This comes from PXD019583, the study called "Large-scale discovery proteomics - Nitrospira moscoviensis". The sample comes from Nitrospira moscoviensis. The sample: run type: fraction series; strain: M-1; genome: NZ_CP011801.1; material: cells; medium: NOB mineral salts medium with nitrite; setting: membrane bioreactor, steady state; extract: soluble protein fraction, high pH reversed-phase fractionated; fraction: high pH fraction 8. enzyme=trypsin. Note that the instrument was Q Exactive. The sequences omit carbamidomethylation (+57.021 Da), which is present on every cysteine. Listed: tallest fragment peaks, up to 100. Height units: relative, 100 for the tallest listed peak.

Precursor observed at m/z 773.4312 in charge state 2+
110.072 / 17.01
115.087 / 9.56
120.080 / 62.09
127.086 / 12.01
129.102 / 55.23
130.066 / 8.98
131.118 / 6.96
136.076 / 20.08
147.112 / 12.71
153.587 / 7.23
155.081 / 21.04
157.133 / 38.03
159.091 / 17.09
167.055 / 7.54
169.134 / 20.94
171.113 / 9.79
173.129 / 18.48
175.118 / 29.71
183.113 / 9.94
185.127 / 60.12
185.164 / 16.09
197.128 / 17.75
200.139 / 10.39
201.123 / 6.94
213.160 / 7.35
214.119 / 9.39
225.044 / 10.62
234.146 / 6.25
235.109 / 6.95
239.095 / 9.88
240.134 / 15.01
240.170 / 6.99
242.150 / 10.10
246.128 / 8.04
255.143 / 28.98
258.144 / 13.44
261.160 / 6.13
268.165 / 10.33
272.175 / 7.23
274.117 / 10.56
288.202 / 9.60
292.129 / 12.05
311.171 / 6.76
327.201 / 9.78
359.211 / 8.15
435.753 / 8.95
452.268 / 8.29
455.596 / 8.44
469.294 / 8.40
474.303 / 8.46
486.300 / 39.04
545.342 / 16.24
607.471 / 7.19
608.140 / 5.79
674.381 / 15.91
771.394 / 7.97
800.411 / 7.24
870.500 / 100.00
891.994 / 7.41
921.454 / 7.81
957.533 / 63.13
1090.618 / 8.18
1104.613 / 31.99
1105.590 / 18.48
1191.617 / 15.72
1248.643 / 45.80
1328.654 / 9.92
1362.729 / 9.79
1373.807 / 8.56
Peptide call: LALGSFSPVEASVLR (secure)
PTMs: none; Mass error: -5.4 ppm; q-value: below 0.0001; Protein's organism: Nitrospira moscoviensis; Observed mass: 1544.848 Da; Residues the ladder does not order: L1-A2, P8-V9, S12-V13
Annotation: 120.080 [F immonium] | 157.133 [a2] | 169.134 [int. PV-CO] | 171.113 [int. LG] | 175.118 [y1] | 185.127 [b2] | 185.164 [int. VL-CO] | 197.128 [int. PV] | 213.160 [int. VL] | 235.109 [int. SF] | 240.134 [int. LGS-H2O] | 242.150 [int. ALG] | 258.144 [int. LGS] | 274.117 [int. GSF-H2O] | 288.202 [y2] | 292.129 [int. GSF] | 435.753 [y8++] | 474.303 [y4] | 545.342 [y5] | 674.381 [y6] | 870.500 [y8] | 957.533 [y9] | 1104.613 [y10] | 1191.617 [y11] | 1248.643 [y12]